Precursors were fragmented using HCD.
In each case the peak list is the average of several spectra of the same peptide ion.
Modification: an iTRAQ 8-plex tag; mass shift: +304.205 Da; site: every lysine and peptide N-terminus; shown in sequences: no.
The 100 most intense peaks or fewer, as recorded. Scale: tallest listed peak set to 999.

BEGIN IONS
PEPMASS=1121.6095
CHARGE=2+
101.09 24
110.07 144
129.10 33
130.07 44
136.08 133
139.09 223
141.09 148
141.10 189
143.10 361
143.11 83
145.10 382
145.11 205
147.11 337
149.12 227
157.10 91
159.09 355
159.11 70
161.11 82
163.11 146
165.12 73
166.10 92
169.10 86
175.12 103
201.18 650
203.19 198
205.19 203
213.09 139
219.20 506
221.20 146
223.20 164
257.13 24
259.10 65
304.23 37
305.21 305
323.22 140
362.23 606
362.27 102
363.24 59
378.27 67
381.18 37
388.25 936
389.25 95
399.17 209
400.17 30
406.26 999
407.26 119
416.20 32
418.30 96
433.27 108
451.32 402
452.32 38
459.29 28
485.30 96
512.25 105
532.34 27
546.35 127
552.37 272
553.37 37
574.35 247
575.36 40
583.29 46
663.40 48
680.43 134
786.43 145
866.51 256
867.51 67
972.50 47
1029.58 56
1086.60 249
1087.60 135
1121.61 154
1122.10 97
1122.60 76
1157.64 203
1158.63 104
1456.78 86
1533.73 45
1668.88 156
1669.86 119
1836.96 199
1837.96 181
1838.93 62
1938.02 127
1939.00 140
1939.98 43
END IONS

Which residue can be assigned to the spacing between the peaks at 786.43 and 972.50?
The gap is 186.07, which matches tryptophan (W), residue mass 186.08.

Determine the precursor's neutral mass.
2241.204 Da, found by subtracting 1.00728 from the m/z and multiplying the difference by 2.

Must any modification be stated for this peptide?
No reportable modification.

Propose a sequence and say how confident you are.
- TPAPDWLAGYWQTK | 99%

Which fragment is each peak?
136.08	Y immonium
159.09	W immonium
305.21	cleaved tag
378.27	a1
381.18	internal PAPD
399.17	internal PDW
400.17	internal PDW iso1
406.26	b1
407.26	b1 iso1
416.20	internal WQT
451.32	y1
452.32	y1 iso1
485.30	b2-H2O
512.25	internal PDWL
546.35	a3
552.37	y2
553.37	y2 iso1
574.35	b3
575.36	b3 iso1
583.29	internal PDWLA
663.40	y3-NH3
680.43	y3
786.43	b5
866.51	y4
867.51	y4 iso1
972.50	b6
1029.58	y5
1086.60	y6
1087.60	y6 iso1
1121.61	p++
1122.10	p++ iso1
1122.60	p++ iso2
1157.64	y7
1158.63	y7 iso1
1456.78	y9
1668.88	y11
1669.86	y11 iso1
1836.96	y13
1837.96	y13 iso1